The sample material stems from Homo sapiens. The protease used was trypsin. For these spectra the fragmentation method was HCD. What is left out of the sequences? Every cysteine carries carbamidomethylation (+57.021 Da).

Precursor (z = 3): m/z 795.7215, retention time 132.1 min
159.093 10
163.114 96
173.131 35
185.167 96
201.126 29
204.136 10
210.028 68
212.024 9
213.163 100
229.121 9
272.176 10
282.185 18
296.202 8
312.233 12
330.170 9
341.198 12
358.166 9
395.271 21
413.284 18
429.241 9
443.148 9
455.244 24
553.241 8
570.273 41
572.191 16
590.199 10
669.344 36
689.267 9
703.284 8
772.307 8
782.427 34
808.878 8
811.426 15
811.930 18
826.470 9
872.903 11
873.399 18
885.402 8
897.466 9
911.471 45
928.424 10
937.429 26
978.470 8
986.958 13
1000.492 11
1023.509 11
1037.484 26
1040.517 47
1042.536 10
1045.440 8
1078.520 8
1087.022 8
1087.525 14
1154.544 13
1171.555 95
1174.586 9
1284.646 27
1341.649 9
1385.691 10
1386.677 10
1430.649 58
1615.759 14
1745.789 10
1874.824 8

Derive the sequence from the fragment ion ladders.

The precursor's neutral mass is 2384.143 Da, given m/z 795.7215 and charge 3+.

y-ion ladder, read starting at the C-terminus, from H2O plus a proton (19.018):
y2 204.136: +185.118 = a gap that fits G + K (order open)
y3 341.198: +137.062 = H
y4 455.244: +114.046 = N
y5 570.273: +115.029 = D
y6 669.344: +99.071 = V
y7 782.427: +113.083 = L/I
y8 911.471: +129.044 = E
y9 1040.517: +129.046 = E
y10 1171.555: +131.038 = M
y11 1284.646: +113.091 = L/I
y12 1385.691: +101.045 = T
y14 1615.759: +230.068 = possibly D + D
Remaining mass between the last y ion and MH+: 769.39 = an unresolved gap

b ions in order from the N-terminus, measured from a proton (1.007):
b2 213.163: +212.156 = a gap that fits L/I + V (order open)
b3 312.233: +99.070 = V
b4 413.284: +101.051 = T
b? 1000.492: +587.208 = an unresolved gap

Given the precursor mass, the b ion at 413.284 and the y ion at 1615.759 break bonds that are 357.11 apart: an unresolved gap

What the steps support is [gap 212.156]VT[gap 357.11][gap 230.068]TLMEELVDNH[gap 185.118]; they leave the rest open. I and L are not distinguished.

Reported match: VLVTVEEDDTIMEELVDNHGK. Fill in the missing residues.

212.156 = VL (calculated 212.152)
357.11 = VEE (calculated 357.154)
230.068 = DD (calculated 230.054)
185.118 = GK (calculated 185.116)
Total: 2384.142 Da calculated, 2384.143 Da from the precursor.

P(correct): 99%
Assignments: 173.13 [int(VT-CO)], 185.17 [a2], 201.13 [int(VT)], 204.14 [y2], 213.16 [b2], 229.12 [int(VE)], 312.23 [b3], 330.17 [int(TVE)], 341.20 [y3], 358.17 [int(VEE)], 395.27 [b4-H2O], 413.28 [b4], 429.24 [int(VTVE)], 455.24 [y4], 553.24 [y5-NH3], 570.27 [y5], 669.34 [y6], 782.43 [y7], 872.90 [y15^2], 873.40 [y15^2 iso1], 911.47 [y8], 928.42 [y16-H2O^2], 937.43 [y16^2], 986.96 [y17^2], 1000.49 [b9], 1037.48 [y18^2], 1040.52 [y9], 1087.02 [y19^2], 1087.53 [y19^2 iso1], 1154.54 [y10-NH3], 1171.56 [y10], 1284.65 [y11], 1385.69 [y12], 1615.76 [y14]